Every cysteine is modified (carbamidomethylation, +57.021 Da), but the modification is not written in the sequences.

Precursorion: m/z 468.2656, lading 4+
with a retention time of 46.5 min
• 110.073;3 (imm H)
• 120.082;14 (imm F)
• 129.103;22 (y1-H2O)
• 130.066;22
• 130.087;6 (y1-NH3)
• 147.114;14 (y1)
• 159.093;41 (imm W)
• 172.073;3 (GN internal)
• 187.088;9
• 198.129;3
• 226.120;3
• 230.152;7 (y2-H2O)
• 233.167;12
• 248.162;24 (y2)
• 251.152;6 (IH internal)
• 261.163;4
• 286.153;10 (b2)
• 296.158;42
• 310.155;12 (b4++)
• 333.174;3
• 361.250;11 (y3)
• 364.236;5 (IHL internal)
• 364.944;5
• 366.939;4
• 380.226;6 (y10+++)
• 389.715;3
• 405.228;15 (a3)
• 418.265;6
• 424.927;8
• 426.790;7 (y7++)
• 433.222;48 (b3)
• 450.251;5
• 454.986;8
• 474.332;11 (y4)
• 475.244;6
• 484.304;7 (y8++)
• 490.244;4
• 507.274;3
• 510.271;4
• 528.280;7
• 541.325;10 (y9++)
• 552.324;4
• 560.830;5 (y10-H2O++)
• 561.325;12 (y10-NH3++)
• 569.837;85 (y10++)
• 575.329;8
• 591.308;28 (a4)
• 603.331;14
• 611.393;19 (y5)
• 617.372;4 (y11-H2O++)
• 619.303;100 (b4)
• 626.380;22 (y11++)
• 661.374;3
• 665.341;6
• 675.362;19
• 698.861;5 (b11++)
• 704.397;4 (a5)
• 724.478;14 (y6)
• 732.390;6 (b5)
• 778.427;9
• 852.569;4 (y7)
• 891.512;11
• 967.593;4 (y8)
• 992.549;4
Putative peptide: REFWLGNDKIHLLTK
ID confidence: very strong
Theoretical neutral mass: 1869.0261 Da
Intensity explained: 71%
Protein match: Fibroleukin (FGL2, Q14314)
Precursor neutral mass: 1869.033 Da

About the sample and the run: Organism(s): Homo sapiens. Proteins were cut into peptides with trypsin. Which fragmentation method? HCD.